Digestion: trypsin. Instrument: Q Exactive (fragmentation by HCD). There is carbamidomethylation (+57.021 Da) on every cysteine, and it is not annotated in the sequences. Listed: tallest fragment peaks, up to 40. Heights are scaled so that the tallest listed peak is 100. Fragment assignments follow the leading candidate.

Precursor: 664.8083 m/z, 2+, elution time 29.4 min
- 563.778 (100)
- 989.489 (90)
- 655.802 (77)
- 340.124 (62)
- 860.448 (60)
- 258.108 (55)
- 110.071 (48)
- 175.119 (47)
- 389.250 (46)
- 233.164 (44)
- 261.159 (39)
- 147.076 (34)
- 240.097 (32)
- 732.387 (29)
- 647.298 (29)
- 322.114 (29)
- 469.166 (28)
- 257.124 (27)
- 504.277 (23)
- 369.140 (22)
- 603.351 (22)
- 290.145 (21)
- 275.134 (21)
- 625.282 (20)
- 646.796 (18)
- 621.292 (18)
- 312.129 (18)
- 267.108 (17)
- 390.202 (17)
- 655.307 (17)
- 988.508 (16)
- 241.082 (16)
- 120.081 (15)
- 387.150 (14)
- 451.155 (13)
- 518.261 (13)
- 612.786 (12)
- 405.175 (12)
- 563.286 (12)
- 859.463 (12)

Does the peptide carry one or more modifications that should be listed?
Yes (deamidation on N2 and deamidation on N8).

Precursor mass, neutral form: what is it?
Result 1327.602 Da; calc: (m/z − 1.00728) × 2.

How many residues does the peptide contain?
Length: 11 residues.

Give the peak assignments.
- y(1), 175.12
- y(3), 389.25
- y(4), 504.28
- y(5), 603.35
- y(6), 732.39
- y(7), 860.45
- y(8), 989.49
- y(9)^2, 563.78
- y(10)^2, 621.29
- b(3), 340.12
- b(4), 469.17
- b(3)-H2O, 322.11
- b(4)-H2O, 451.16
- a(3), 312.13
- prec-H2O^2, 655.80
- internal EQ-H2O, 240.10
- internal EQ, 258.11
- internal HE, 267.11
- internal EQE-H2O, 369.14
- internal EQE, 387.15
- immonium H, 110.07

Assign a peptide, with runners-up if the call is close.
SN(deam)HEQEVN(deam)TLR
Match probability: 99%